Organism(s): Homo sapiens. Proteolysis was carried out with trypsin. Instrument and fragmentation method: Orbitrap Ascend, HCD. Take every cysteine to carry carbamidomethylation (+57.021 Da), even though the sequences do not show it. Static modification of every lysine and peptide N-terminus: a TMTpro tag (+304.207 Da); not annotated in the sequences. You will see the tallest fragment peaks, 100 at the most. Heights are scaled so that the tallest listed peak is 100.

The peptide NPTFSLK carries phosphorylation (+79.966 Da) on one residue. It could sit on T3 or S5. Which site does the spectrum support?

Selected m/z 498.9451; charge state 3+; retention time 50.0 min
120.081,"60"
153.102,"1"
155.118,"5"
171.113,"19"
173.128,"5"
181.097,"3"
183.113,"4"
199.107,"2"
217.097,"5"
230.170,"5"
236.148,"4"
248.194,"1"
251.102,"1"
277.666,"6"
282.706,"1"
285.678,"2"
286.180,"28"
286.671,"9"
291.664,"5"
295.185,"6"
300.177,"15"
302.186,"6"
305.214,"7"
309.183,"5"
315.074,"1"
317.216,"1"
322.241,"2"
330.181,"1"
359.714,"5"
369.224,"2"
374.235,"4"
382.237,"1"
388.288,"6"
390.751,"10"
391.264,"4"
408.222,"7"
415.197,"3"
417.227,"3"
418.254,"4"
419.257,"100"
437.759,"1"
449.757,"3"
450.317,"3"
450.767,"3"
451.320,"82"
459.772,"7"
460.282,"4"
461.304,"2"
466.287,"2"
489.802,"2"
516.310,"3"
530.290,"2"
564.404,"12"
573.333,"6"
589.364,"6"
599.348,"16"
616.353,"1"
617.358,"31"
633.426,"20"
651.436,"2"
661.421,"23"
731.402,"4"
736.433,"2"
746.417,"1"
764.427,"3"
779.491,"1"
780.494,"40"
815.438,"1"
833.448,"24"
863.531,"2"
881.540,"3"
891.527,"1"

Localized to S5: NPTFS[Phospho]LK. Compatible with b3+ at 617.358, y3+ at 731.402 and b4+ at 764.427: S5. Not compatible: T3.

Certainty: secure, 99%
Assignments: [(120.081, "F immonium"), (171.113, "int. PT-CO"), (181.097, "int. PT-H2O"), (199.107, "int. PT"), (282.706, "y2++"), (305.214, "whole tag"), (315.074, "int. FS[Phospho]"), (317.216, "y3-H3PO4++"), (390.751, "y4-H3PO4++"), (391.264, "a1+"), (419.257, "b1+"), (451.320, "y1+"), (466.287, "precursor-H3PO4+++"), (489.802, "y6-H3PO4++"), (516.310, "b2+"), (564.404, "y2+"), (589.364, "a3+"), (599.348, "b3-H2O+"), (617.358, "b3+"), (633.426, "y3-H3PO4+"), (731.402, "y3+"), (736.433, "a4+"), (746.417, "b4-H2O+"), (764.427, "b4+"), (780.494, "y4-H3PO4+"), (833.448, "b5-H3PO4+"), (881.540, "y5-H3PO4+")]